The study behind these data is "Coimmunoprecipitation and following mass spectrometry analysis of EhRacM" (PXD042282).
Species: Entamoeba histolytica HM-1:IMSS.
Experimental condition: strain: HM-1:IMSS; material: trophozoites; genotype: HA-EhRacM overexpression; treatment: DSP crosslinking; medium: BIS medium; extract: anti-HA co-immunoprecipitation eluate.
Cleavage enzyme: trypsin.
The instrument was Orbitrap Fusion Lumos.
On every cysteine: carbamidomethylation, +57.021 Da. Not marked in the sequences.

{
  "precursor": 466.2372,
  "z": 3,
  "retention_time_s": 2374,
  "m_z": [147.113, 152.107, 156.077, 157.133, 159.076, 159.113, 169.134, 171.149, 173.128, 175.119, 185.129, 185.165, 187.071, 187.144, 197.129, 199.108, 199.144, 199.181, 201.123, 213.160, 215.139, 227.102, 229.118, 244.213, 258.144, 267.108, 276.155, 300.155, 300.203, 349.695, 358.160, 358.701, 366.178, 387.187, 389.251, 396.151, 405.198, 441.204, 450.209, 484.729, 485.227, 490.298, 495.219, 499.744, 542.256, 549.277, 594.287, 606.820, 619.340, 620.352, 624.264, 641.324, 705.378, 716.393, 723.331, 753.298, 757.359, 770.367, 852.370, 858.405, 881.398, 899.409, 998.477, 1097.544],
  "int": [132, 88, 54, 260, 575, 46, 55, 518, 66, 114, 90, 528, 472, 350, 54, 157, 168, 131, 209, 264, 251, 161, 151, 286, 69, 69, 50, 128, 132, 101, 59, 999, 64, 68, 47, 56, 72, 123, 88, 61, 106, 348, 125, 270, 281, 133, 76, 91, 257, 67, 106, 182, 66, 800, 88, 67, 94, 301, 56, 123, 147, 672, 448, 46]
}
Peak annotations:
m/z 147.113: y1
m/z 276.155: y2
m/z 405.198: y3
m/z 542.256: y4
m/z 641.324: y5
m/z 770.367: y6
m/z 899.409: y7
m/z 450.209: y7++
m/z 998.477: y8
m/z 499.744: y8++
m/z 1097.544: y9
m/z 549.277: y9++
m/z 187.071: b2
m/z 300.155: b3
m/z 258.144: y2-H2O
m/z 387.187: y3-H2O
m/z 881.398: y7-H2O
m/z 441.204: y7-H2O++
m/z 159.076: a2
m/z 358.160: int(VEE)
m/z 366.178: int(EVH)
m/z 396.151: int(HEE)
m/z 495.219: int(EEVH)
Candidates:
- GEIVVEEVHEEK, probability 0.99
PTMs: none | Elemental formula: C60H97N15O23 | Precursor mass error: +1.1 ppm | Share of listed intensity explained: 37% | Bond coverage: 10 of 11 | From protein: WD domain containing protein (EHI_103410, A0A8U0WQ03) | Residues: 476-487